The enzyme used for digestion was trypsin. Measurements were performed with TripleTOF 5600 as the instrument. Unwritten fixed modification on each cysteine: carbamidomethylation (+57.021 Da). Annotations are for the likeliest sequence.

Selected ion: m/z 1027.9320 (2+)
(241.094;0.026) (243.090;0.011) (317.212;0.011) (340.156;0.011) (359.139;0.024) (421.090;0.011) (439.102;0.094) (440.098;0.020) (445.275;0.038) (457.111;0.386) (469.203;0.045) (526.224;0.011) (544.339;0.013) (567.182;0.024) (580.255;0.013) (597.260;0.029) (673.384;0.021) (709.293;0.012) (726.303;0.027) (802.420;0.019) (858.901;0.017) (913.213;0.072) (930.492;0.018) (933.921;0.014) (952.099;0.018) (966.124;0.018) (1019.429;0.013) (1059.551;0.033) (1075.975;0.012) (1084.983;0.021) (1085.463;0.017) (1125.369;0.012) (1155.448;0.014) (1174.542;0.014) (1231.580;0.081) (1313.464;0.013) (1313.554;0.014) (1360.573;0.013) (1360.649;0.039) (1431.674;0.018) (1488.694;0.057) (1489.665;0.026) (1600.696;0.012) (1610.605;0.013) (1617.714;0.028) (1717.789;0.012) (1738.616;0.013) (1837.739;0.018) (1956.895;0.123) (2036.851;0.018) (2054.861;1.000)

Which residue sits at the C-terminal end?
K, that is, lysine.

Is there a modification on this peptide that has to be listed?
Yes. Present: phosphorylation on S3.

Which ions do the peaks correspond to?
y_4 445.275 | y_5 544.339 | y_6 673.384 | y_7 802.420 | y_8 930.492 | y_9 1059.551 | y_10 1174.542 | y_11 1231.580 | y_12 1360.649 | y_13 1431.674 | y_14 1488.694 | y_15 1617.714 | y_16++ 858.901 | b_5 567.182 | b_11 1125.369 | b_15 1610.605 | b_16 1738.616 | b_17 1837.739 | y_15-NH3 1600.696 | b_3-H3PO4 241.094 | b_4-H3PO4 340.156 | b_5-H3PO4 469.203 | b_6-H3PO4 526.224 | b_7-H3PO4 597.260 | b_8-H3PO4 726.303 | b_12-H3PO4 1155.448 | precursor-NH3++ 1019.429 | precursor 2054.861

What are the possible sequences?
{"NGS(ph)VEGAEGDEQEEVQVAK": "almost certain, 99%"}

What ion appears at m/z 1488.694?
m/z 1488.694 is due to y_14, that is, the last 14 residues (GAEGDEQEEVQVAK), charge 1+.

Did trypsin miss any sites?
Count: 0.